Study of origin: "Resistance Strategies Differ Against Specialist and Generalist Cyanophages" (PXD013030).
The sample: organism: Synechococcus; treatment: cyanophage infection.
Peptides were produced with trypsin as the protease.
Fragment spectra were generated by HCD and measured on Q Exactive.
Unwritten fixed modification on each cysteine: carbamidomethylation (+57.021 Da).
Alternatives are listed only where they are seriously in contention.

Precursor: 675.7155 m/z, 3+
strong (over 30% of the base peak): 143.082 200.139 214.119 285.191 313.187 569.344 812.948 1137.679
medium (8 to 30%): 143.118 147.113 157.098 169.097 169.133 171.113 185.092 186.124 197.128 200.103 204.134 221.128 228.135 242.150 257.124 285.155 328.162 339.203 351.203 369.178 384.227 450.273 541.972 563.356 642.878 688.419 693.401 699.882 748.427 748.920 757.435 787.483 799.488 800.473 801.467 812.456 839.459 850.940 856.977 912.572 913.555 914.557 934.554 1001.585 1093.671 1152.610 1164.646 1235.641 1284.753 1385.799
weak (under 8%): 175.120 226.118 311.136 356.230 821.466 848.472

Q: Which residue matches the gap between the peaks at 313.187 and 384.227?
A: The gap comes to 71.040. The residue that fits is alanine (A), residue mass 71.037.

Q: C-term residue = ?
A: Lysine, symbol K.

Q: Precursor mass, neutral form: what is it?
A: Computed: 2024.125 Da. Method: (m/z − 1.00728) × 3.

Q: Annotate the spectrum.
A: 143.082 = b2, 143.118 = internal AV-CO, 147.113 = y1, 171.113 = internal AV, 186.124 = a3, 200.103 = internal AQ, 204.134 = y2, 214.119 = b3, 226.118 = internal PQ, 242.150 = internal QL, 257.124 = internal QQ, 285.191 = a4, 313.187 = b4, 328.162 = internal AQQ, 339.203 = internal PQL, 351.203 = y3, 356.230 = a5, 384.227 = b5, 450.273 = y4, 563.356 = y5, 569.344 = y10++, 642.878 = y11++, 688.419 = internal PQLHVI, 693.401 = y12++, 748.427 = y13-H2O++, 748.920 = y13-NH3++, 757.435 = y13++, 799.488 = y7, 812.456 = y14-H2O++, 812.948 = y14-NH3++, 821.466 = y14++, 848.472 = y15-NH3++, 856.977 = y15++, 912.572 = y8, 1137.679 = y10, 1284.753 = y11, 1385.799 = y12

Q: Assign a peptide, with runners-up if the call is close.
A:
1) AAAVAQQTFPQLHVIVFGK - 0.99